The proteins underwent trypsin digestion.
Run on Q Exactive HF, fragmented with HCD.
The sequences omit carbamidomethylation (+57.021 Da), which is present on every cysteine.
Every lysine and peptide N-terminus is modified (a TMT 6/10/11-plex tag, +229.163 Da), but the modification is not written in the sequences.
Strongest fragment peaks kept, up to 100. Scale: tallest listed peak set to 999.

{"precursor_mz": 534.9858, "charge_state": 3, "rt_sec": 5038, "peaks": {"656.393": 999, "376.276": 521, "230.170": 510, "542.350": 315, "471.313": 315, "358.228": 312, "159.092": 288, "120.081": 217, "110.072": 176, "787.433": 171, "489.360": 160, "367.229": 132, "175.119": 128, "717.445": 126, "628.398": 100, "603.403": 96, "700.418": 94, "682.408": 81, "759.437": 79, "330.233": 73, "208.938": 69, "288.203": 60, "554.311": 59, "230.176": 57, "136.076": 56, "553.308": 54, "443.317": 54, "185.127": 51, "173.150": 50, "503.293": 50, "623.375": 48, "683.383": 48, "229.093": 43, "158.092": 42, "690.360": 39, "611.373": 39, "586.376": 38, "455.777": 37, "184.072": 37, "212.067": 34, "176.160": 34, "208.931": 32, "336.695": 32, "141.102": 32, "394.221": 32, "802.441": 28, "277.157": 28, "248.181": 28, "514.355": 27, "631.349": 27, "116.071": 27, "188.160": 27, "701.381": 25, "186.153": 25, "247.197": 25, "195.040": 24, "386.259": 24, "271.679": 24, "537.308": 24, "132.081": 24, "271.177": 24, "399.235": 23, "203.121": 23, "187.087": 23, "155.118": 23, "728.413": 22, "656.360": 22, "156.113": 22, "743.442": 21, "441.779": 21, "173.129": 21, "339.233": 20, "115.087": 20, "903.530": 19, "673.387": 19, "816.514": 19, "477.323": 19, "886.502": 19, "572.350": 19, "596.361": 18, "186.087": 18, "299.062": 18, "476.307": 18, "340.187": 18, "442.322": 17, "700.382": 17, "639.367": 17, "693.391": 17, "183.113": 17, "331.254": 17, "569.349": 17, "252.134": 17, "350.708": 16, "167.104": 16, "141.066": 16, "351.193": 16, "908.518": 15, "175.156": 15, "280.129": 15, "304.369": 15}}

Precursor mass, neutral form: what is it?
Neutral mass: 1601.936 Da; formula: (m/z − 1.00728) × 3.

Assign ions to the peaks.
376.28: y1 +K, 489.36: y2 +L, 603.40: y3 +N, 717.45: y4 +N, 816.51: y5 +V, 358.23: b1 +Q, 471.31: b2 +L, 542.35: b3 +A, 656.39: b4 +N, 787.43: b5 +M, 886.50: b6 +V, 586.38: y3-NH3, 700.42: y4-NH3, 639.37: b4-NH3, 330.23: a1, 443.32: a2, 514.36: a3, 628.40: a4, 759.44: a5, 158.09: internal-AN-CO, 185.13: internal-LA, 186.09: internal-AN, 229.09: internal-NN, 230.17: cleaved tag

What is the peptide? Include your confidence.
QLANMVNNLK
Assignment confidence: confident, 99%
Alternatives: nothing close

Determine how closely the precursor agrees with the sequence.
Theory gives m/z 534.9849; the error is then +1.7 ppm.

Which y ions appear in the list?
y1, y2, y3, y4 and y5.

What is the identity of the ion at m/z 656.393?
m/z 656.393 is due to b4, that is, the first 4 residues (QLAN), charge 1+.

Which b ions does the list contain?
b1, b2, b3, b4, b5 and b6.